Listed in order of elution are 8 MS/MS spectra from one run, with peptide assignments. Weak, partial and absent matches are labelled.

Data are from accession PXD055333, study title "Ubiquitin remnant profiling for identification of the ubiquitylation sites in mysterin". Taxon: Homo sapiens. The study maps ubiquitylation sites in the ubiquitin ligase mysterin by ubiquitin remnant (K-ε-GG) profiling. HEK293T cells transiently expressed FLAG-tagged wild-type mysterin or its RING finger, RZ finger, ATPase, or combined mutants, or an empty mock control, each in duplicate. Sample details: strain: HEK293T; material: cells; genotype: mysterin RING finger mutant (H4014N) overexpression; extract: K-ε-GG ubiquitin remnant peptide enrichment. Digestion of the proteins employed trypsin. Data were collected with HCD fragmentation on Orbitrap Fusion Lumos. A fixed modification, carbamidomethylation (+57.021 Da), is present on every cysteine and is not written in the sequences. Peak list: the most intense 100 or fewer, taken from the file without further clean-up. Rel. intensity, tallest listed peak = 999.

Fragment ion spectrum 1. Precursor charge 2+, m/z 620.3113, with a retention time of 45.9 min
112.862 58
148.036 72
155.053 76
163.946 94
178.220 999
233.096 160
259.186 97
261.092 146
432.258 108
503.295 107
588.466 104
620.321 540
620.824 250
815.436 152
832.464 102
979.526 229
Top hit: MEFSK[GG]AAVSR, probability 90%
Precursor mass error: +0.2 ppm; Measured neutral mass: 1238.608 Da
Annotation: 233.096 a_2, 261.092 b_2, 432.258 y_4, 503.295 y_5, 815.436 y_7-NH3, 832.464 y_7, 979.526 y_8

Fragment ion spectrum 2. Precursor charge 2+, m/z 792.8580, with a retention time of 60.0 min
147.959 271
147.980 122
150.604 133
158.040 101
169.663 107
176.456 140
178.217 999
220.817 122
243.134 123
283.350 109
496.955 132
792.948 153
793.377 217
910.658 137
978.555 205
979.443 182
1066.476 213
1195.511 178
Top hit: ELFESWCTDK[GG]R, probability 90%
Precursor mass error: -1.5 ppm; Measured neutral mass: 1583.701 Da
Annotation: 243.134 b_2, 979.443 y_6, 1066.476 y_7, 1195.511 y_8

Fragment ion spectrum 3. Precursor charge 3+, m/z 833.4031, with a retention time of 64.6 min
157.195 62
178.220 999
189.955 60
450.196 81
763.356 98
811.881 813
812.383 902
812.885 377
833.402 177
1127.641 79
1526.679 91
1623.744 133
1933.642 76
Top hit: YSQAIEALPPDK[GG]YGQNESFAR, probability 60%; alternatively something else, probability 40%
Measured neutral mass: 2497.187 Da
Annotation: 450.196 b_4, 763.356 b_7, 811.881 y_13(2+), 812.383 y_13(2+) isotope, 812.885 y_13(2+) 2nd isotope, 833.402 p(3+)

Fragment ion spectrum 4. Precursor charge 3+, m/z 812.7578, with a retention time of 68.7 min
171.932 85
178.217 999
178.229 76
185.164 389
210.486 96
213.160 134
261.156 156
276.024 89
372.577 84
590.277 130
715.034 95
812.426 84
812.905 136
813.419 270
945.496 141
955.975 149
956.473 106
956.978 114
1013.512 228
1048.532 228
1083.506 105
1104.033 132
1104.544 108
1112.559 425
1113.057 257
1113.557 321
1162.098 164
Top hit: LVEALCAEHQINLIK[GG]VDDNK, probability 90%
Precursor mass error: +1.5 ppm; Measured neutral mass: 2435.252 Da
Annotation: 185.164 a_2, 213.160 b_2, 261.156 y_2, 590.277 y_5, 945.496 y_7, 955.975 y_15(2+), 956.473 y_15(2+) isotope, 956.978 y_15(2+) 2nd isotope, 1104.033 y_18-NH3(2+), 1104.544 y_18-NH3(2+) isotope, 1112.559 y_18(2+), 1113.057 y_18(2+) isotope, 1113.557 y_18(2+) 2nd isotope, 1162.098 y_19(2+)

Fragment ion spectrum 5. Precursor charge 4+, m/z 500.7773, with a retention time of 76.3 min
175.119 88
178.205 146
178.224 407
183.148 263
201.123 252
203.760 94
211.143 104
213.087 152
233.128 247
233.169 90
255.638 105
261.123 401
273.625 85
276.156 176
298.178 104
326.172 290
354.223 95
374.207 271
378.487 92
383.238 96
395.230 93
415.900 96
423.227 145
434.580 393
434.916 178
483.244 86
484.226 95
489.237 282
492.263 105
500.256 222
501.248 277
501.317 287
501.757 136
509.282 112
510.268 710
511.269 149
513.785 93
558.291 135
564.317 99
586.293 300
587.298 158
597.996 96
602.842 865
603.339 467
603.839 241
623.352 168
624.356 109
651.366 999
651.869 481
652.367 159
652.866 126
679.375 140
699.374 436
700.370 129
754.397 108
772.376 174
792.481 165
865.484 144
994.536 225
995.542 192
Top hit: DPIPYLPPLEK[GG]LPHEK, probability 98%
Precursor mass error: +1.1 ppm; Measured neutral mass: 1999.080 Da
Annotation: 183.148 int. PI-CO, 211.143 int. PI, 213.087 b_2, 233.128 int. PY-CO, 255.638 y_4(2+), 261.123 int. PY, 276.156 y_2, 298.178 a_3, 326.172 b_3, 374.207 int. IPY, 395.230 a_4, 423.227 b_4, 434.580 y_10(3+), 434.916 y_10(3+) isotope, 492.263 y_4-H2O, 510.268 y_4, 511.269 y_4 isotope, 558.291 a_5, 586.293 b_5, 587.298 b_5 isotope, 602.842 y_9(2+), 603.339 y_9(2+) isotope, 603.839 y_9(2+) 2nd isotope, 623.352 y_5, 624.356 y_5 isotope, 651.366 y_10(2+), 651.869 y_10(2+) isotope, 652.367 y_10(2+) 2nd isotope, 652.866 y_10(2+) 3rd isotope, 679.375 int. PPLEK[GG], 699.374 b_6, 865.484 y_6, 994.536 y_7, 995.542 y_7 isotope

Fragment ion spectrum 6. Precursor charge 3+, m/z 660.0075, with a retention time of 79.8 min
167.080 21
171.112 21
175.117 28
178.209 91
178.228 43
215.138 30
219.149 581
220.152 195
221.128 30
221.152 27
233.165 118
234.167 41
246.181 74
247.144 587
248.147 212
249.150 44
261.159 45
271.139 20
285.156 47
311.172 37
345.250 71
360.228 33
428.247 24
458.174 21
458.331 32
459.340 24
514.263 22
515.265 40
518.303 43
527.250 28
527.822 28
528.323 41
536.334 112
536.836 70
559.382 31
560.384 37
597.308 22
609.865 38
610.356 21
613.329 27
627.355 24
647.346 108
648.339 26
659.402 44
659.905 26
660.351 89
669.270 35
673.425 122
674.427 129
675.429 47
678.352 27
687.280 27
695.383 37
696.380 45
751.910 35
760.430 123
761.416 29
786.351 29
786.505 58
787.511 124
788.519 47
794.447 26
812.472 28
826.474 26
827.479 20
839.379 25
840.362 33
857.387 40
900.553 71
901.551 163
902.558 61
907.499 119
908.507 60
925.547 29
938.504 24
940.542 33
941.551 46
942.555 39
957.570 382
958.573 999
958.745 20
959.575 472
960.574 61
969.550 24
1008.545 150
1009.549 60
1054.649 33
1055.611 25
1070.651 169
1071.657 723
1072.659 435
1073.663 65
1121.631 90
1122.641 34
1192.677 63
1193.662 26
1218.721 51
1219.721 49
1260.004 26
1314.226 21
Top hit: QMTDPNVALTFLEK[GG]TR, probability 90%
Precursor mass error: +0.9 ppm; Measured neutral mass: 1977.001 Da
Annotation: 175.117 y_1, 458.174 b_4-H2O, 518.303 y_3, 647.346 y_4, 669.270 b_6-H2O, 687.280 b_6, 751.910 y_12(2+), 760.430 y_5, 786.351 b_7, 839.379 b_8-H2O, 840.362 b_8-NH3, 857.387 b_8, 907.499 y_6, 908.507 y_6 isotope, 1008.545 y_7, 1009.549 y_7 isotope, 1121.631 y_8, 1122.641 y_8 isotope, 1192.677 y_9
Apparently also in the isolation window: VFIGNLNTLVVK, 2+, precursor 658.90. Ions: 246.181 y_2, 247.144 b_2, 345.250 y_3, 360.228 b_3, 458.331 y_4, 559.382 y_5, 673.425 y_6, 786.505 y_7, 900.553 y_8, 957.570 y_9, 1070.651 y_10

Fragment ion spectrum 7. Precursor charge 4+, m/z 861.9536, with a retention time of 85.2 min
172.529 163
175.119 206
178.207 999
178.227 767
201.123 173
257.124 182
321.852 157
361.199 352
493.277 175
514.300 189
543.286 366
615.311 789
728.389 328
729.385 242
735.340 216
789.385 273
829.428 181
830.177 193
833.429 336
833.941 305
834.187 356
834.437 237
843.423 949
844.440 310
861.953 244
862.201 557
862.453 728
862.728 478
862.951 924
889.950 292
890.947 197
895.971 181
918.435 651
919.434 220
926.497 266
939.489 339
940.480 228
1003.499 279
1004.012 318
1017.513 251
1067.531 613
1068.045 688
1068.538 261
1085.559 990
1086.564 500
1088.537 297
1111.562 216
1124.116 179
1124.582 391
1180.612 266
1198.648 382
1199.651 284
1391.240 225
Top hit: IANCIVHSTDKGPNSALVQQLIK[GG]DLPDEVR, probability 90%
Precursor mass error: +0.6 ppm; Measured neutral mass: 3443.785 Da
Annotation: 175.119 y_1, 257.124 int. QQ, 543.286 y_8(2+), 615.311 y_5, 728.389 y_6, 729.385 y_6 isotope, 789.385 b_15-NH3(2+), 843.423 y_7, 861.953 p(4+), 862.201 p(4+) isotope, 862.453 p(4+) 2nd isotope, 889.950 b_17(2+), 939.489 b_18(2+), 1003.499 b_19(2+), 1067.531 b_20(2+), 1085.559 y_8, 1086.564 y_8 isotope, 1180.612 b_22(2+), 1198.648 y_9, 1199.651 y_9 isotope

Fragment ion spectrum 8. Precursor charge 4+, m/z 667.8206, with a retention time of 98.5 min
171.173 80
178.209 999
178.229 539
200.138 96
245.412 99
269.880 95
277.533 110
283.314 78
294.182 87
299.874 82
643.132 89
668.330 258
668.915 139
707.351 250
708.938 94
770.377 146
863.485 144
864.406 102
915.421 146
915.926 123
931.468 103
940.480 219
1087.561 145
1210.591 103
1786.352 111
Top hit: FSYK[GG]SITTDDWKDFLYSYFK, probability 50%; alternatively FSYKSITTDDWK[GG]DFLYSYFK, probability 10%; alternatively something else, probability 40%
Positional isomers that this scan does not fully resolve.
Measured neutral mass: 2667.253 Da
Annotation for the first candidate: 294.182 y_2, 707.351 y_5, 864.406 y_13(2+), 1210.591 y_9